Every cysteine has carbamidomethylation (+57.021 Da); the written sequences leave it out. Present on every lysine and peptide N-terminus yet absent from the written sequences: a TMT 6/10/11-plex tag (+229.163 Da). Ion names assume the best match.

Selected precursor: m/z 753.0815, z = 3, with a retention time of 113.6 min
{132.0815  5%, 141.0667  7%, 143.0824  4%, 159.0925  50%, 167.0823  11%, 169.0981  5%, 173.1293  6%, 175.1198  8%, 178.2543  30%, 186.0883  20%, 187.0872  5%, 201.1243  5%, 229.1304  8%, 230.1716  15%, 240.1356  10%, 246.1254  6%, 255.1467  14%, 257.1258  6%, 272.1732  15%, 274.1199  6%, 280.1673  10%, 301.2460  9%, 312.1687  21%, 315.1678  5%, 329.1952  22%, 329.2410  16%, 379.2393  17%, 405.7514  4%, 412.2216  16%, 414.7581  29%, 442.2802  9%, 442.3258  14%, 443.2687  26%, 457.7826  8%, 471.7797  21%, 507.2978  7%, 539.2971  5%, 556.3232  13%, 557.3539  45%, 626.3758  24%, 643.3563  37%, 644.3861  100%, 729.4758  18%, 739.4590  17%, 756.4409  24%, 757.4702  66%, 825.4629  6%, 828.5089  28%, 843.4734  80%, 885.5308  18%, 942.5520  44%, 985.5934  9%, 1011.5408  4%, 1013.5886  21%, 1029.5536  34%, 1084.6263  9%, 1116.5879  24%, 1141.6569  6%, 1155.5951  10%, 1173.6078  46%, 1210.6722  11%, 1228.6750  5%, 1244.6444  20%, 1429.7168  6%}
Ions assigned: 175.1198 y1 +R | 272.1732 y2 +P | 329.1952 y3 +G | 442.2802 y4 +L | 556.3232 y5 +N | 643.3563 y6 +S | 756.4409 y7 +L | 843.4734 y8 +S | 1029.5536 y9 +W | 1116.5879 y10 +S | 1173.6078 y11 +G | 1244.6444 y12 +A | 1429.7168 y15 +GGA | 329.2410 b1 +V | 442.3258 b2 +L | 557.3539 b3 +D | 644.3861 b4 +S | 757.4702 b5 +I | 828.5089 b6 +A | 885.5308 b7 +G | 942.5520 b8 +G | 1013.5886 b9 +A | 1084.6263 b10 +A | 1141.6569 b11 +G | 1228.6750 b12 +S | 255.1467 y2-17 | 312.1687 y3-17 | 539.2971 y5-17 | 825.4629 y8-18 | 1011.5408 y9-18 | 1155.5951 y11-18 | 626.3758 b4-18 | 739.4590 b5-18 | 1210.6722 b12-18 | 301.2460 a1 | 729.4758 a5 | 985.5934 a9 | 143.0824 int(AA) | 173.1293 int(SI-28) | 186.0883 int(AGG) | 201.1243 int(SI) | 246.1254 int(SW-28) | 257.1258 int(AGGA) | 274.1199 int(SW) | 315.1678 int(LSN) | 159.0925 Imm-W | 230.1716 cleaved tag
Ranked matches:
- VLDSIAGGAAGSWSLSNLGPR 0.99
Modified residues: only the fixed ones | Molecular formula: C96[13C]4H162N27[15N]O31 | Theoretical neutral mass: 2256.2065 Da | Mass error: +7.1 ppm | Intensity explained: 82% | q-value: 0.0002 | Source protein: 6-phosphogluconate dehydrogenase NAD-binding (Dhaf_1318, B8G256) | Order not shown by the fragments: none

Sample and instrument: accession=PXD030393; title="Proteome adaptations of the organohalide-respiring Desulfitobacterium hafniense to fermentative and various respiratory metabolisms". The sample comes from Desulfitobacterium hafniense DCB-2. Experimental condition: strain: DCB-2; material: cells; extract: OFF-Gel peptide fraction; fraction: 07. Enzyme used for proteolysis: trypsin. Which instrument and fragmentation? Orbitrap Fusion Lumos and HCD.